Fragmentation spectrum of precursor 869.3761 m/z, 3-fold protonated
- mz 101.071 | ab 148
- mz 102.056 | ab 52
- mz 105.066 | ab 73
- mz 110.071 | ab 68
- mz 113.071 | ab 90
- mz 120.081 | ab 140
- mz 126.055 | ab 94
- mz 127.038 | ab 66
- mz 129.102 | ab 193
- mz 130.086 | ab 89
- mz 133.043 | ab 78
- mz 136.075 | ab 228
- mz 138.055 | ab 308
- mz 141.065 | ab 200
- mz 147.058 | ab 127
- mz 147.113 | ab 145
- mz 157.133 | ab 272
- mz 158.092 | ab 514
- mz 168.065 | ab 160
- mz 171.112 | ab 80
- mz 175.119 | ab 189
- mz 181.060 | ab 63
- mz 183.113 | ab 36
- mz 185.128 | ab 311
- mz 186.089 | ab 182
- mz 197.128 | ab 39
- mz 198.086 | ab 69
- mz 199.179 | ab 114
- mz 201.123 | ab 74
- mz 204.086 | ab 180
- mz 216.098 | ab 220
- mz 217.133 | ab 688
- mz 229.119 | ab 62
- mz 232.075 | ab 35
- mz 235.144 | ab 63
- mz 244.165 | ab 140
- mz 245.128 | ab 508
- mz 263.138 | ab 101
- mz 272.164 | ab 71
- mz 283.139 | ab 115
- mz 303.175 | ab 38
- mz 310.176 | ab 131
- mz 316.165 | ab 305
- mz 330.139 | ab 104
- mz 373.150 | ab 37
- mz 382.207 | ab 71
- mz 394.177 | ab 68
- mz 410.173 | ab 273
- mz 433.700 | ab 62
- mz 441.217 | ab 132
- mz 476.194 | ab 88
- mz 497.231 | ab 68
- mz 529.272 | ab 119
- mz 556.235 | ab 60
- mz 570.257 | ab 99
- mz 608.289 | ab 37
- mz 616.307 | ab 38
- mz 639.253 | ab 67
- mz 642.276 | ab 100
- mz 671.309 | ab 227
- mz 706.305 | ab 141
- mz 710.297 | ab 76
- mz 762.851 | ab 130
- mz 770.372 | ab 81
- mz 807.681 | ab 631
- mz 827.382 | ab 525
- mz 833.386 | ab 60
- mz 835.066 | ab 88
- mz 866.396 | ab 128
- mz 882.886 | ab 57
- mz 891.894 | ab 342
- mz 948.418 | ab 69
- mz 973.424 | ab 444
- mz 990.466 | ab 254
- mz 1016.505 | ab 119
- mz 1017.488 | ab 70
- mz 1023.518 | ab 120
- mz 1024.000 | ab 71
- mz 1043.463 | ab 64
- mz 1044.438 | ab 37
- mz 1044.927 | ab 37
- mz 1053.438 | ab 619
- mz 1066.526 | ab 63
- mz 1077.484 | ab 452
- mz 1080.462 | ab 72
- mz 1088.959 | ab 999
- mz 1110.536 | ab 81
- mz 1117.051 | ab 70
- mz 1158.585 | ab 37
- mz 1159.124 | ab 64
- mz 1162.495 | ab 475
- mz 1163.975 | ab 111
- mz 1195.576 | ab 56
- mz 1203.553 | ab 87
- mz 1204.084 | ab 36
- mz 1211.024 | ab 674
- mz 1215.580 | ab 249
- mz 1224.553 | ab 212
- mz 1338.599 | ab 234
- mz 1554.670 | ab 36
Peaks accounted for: y1 (175.119), y6 (710.297), y7 (866.396), y7(2+) (433.700), y11(2+) (642.276), y12(2+) (706.305), y13(2+) (762.851), y14(2+) (827.382), y15(2+) (891.894), y16(2+) (973.424), y17(2+) (1053.438), y18(2+) (1088.959), y19(2+) (1162.495), y20(2+) (1211.024), y20(3+) (807.681), b2 (186.089), b3 (283.139), y15-H2O(2+) (882.886), y17-H2O(2+) (1044.438), y17-NH3(2+) (1044.927), y18-NH3(2+) (1080.462), a2 (158.092), int APF (316.165), int PFAC[+57.0215] (476.194), int PFAC[+57.0215]Y (639.253), imm(Q) (101.071), imm(E) (102.056), imm(F) (120.081), imm(C(cam)) (133.043), imm(Y) (136.075)
Shortlist:
1. NAPFAC[+57.0215]YEEIQSQSDRFGNC[+57.0215]GR (99%)
Calculated monoisotopic mass: 2605.1074 Da | Precursor mass error: -0.4 ppm | Matched intensity: 46% | Backbone bonds with an ion: 13 of 21

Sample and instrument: Species of origin: Homo sapiens. Protease for the digest: trypsin. Tandem mass spectra were obtained by HCD.